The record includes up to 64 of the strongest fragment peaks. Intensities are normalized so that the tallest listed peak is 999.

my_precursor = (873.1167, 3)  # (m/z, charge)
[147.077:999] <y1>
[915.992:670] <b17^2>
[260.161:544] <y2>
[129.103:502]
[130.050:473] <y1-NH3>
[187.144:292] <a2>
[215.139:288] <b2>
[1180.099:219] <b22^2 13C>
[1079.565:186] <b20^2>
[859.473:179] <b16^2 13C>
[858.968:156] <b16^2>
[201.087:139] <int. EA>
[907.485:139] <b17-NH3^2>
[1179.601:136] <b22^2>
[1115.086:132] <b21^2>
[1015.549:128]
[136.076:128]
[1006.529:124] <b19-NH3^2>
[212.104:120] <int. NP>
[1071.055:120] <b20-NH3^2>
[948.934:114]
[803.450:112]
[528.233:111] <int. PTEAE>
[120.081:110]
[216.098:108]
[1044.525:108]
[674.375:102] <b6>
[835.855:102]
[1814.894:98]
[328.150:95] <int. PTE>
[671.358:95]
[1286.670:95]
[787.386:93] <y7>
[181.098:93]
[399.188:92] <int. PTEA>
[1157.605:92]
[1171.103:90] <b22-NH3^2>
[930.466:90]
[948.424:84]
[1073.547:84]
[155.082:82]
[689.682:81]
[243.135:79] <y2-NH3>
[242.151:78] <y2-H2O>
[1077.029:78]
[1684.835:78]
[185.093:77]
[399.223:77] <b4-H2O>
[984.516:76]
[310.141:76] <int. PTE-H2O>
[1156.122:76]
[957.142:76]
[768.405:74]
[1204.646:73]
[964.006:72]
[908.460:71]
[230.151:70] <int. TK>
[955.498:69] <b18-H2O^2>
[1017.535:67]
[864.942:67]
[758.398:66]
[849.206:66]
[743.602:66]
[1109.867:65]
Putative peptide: TITTKELGTVMRSLGQNPTEAELQ (prob. 90%)
PTMs: none | Elemental formula: C110H189N31O40S | Bonds covered: 8 of 23 | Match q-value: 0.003 | From protein: Calmodulin isoform X1 (LOC113505800, A0A7E5WVW2) | Species: Trichoplusia ni

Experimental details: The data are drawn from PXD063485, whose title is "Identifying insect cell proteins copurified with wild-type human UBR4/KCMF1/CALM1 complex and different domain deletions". Taxonomy: Trichoplusia ni. The sample: strain: High Five cells; material: purified recombinant human UBR4/KCMF1/CALM1 complex with copurified insect proteins; extract: HisTrap affinity and size-exclusion purification. Proteolytic enzyme: Asp-N. Fragmentation: HCD; instrument: Orbitrap Exploris 480.